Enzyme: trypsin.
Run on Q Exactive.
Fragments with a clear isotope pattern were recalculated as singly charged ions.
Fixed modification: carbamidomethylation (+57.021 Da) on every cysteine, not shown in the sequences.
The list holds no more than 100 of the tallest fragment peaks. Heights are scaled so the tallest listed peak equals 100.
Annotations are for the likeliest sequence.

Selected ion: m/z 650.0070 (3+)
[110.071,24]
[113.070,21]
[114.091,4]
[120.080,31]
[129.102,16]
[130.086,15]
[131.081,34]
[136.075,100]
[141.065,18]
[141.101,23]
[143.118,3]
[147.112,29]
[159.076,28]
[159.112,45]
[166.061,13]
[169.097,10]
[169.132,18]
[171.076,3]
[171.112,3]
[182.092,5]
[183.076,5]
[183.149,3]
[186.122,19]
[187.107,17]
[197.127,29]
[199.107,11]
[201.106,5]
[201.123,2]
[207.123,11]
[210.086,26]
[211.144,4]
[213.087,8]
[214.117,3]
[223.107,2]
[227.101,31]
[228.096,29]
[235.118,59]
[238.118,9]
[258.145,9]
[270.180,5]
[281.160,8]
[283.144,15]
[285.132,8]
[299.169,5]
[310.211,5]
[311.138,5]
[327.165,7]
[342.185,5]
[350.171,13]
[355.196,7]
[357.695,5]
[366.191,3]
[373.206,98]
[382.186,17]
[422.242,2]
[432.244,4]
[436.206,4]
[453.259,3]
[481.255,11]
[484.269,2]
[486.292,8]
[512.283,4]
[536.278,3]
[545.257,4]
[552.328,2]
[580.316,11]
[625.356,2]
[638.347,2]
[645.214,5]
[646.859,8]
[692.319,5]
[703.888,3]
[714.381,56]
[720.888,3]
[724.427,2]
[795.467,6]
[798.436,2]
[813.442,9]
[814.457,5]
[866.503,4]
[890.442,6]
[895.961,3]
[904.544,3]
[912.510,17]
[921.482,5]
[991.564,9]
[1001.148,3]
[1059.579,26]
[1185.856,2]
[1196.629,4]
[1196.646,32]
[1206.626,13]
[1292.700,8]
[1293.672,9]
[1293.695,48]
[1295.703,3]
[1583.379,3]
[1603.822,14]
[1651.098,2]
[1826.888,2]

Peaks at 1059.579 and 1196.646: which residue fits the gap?
The step is 137.067; histidine (H) has residue mass 137.059 and matches it.

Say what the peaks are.
y1 147.112
y3 373.206
y3(2+) 187.107
y4 486.292
y6 714.381
y6(2+) 357.695
y7 813.442
y8 912.510
y9 1059.579
y10 1196.646
y11 1293.695
y12(2+) 720.888
y13 1603.822
b2 159.076
y1-H2O 129.102
y1-NH3 130.086
y2-H2O 258.145
y3-H2O 355.196
y11-H2O(2+) 638.347
b2-H2O 141.065
b3-H2O 228.096
b4-H2O 327.165
b8-H2O(2+) 436.206
a2 131.081
int(VP-CO) 169.132
int(LP-CO) 183.149
int(VP) 197.127
int(PE-CO) 199.107
int(PH-CO) 207.123
int(LP) 211.144
int(PE) 227.101
int(PH) 235.118
int(YF-CO) 283.144
int(HF) 285.132
int(YF) 311.138
int(PML) 342.185
int(SVY) 350.171
int(FPH) 382.186
int(PHFV) 481.255
immonium H 110.071
immonium F 120.080
immonium Y 136.075

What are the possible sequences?
GTSVYFPHFVVPMLPEK
Match confidence: 0.99
Competing matches: none

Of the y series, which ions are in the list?
y1, y3, y4, y6, y7, y8, y9, y10, y11, y12 and y13.